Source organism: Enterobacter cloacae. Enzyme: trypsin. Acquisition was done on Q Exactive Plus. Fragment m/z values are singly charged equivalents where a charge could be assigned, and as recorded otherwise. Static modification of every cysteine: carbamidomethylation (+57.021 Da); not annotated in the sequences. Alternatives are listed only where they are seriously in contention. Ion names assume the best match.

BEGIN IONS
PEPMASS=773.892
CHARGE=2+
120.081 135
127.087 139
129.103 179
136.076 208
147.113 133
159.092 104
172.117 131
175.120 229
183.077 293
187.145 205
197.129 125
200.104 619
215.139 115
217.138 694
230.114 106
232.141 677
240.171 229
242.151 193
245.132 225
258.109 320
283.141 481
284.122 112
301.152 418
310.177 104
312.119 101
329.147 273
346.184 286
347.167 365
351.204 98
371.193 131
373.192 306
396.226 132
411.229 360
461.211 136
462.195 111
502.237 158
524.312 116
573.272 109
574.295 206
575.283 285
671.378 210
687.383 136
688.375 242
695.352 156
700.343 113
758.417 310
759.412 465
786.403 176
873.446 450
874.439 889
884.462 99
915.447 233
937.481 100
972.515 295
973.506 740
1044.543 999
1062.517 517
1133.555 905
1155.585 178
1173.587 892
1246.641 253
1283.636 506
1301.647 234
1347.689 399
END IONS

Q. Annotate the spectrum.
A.
120.081,immonium F
129.103,y1-H2O
136.076,immonium Y
147.113,y1
183.077,b2-NH3
200.104,b2
283.141,b3-H2O
284.122,b3-NH3
301.152,b3
310.177,y2
396.226,b4-H2O
411.229,y3
524.312,y4
671.378,y5
786.403,y6
915.447,y7
1062.517,y8
1133.555,y9
1246.641,y10
1347.689,y11

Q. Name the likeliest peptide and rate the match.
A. AQTIAFEDFITYK
ID confidence: 99%
Competing matches: -

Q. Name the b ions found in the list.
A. b2 and b3.

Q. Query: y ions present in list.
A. y1, y2, y3, y4, y5, y6, y7, y8, y9, y10 and y11.

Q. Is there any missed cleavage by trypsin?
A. None.

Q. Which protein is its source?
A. Ribosome-binding ATPase YchF (ychF, A0A0P8L6A6), residues 320 to 332; it is shared, with other genes numbering 1.